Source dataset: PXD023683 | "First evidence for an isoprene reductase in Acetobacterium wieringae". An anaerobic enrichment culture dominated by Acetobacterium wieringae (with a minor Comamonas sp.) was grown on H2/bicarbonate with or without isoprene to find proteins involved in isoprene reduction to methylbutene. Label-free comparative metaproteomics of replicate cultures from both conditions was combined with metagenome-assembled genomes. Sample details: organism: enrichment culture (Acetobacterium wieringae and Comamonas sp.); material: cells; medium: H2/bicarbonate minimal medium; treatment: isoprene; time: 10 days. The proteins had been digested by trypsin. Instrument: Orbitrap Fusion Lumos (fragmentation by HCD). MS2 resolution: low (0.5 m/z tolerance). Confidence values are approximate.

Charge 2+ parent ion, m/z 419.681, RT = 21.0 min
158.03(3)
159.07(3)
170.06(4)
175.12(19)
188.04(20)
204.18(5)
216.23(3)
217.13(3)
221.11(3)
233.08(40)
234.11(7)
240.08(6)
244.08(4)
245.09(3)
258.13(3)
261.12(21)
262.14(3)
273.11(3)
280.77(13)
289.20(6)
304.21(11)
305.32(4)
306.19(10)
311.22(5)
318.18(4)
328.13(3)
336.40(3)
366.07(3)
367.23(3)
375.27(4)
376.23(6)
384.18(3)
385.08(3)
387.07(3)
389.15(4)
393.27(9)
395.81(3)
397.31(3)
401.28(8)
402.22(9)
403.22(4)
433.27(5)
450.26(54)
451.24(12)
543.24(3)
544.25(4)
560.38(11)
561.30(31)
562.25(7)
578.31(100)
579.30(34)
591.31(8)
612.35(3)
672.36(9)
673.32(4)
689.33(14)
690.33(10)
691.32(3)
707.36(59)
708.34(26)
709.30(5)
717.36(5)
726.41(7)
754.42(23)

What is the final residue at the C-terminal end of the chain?
R, arginine.

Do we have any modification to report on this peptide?
None to report.

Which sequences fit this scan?
1) MEQGSMR 0.99

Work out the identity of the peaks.
175.12 is y1, 306.19 is y2, 393.27 is y3, 450.26 is y4, 578.31 is y5, 707.36 is y6, 261.12 is b2, 389.15 is b3, 289.20 is y2-NH3, 375.27 is y3-H2O, 376.23 is y3-NH3, 433.27 is y4-NH3, 560.38 is y5-H2O, 561.30 is y5-NH3, 280.77 is y5-H2O++, 689.33 is y6-H2O, 233.08 is a2, 451.24 is y4 M+1, 562.25 is y5-NH3 M+1, 579.30 is y5 M+1, 708.34 is y6 M+1